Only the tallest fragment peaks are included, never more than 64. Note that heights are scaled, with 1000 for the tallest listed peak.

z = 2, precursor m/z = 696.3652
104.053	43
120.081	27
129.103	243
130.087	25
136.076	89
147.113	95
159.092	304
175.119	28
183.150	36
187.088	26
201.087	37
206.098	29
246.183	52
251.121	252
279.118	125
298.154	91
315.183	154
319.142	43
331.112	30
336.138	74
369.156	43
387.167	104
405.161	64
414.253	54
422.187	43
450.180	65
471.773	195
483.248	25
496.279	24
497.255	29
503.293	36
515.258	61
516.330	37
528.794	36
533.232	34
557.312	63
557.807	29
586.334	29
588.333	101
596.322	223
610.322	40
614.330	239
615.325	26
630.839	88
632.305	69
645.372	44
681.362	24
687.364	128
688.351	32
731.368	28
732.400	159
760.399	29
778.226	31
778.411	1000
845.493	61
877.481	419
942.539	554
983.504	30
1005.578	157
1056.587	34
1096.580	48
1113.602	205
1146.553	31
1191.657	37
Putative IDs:
1) EAWKVPANSYVK 0.90
Formula: C65H98N16O18 | Calculated mass: 1390.7245 Da | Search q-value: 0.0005 | From protein: Large ribosomal subunit protein eL15 (rpl15e, P61370)
Peaks accounted for:
147.113  y1
246.183  y2
496.279  y4
610.322  y5
681.362  y6
778.411  y7
877.481  y8
1005.578  y9
503.293  y9(2+)
1191.657  y10
596.322  y10(2+)
201.087  b2
387.167  b3
515.258  b4
614.330  b5
983.504  b9
1146.553  b10
129.103  y1-18
130.087  y1-17
760.399  y7-18
369.156  b3-18
497.255  b4-18
483.248  b9-18(2+)
586.334  a5
687.364  precursor-18(2+)
315.183  int. WK
414.253  int. WKV
632.305  int. PANSYV
136.076  Y immonium
159.092  W immonium

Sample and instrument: Organisms in this study: Nitratidesulfovibrio vulgaris str. Hildenborough and Methanococcus maripaludis S2. Sample details: treatment: monoculture; material: whole cells; medium: CCMA medium, anaerobic, 37 °C; time: stationary phase. The proteins had been digested by trypsin. Instrument: Orbitrap Exploris 480 (fragmentation by HCD).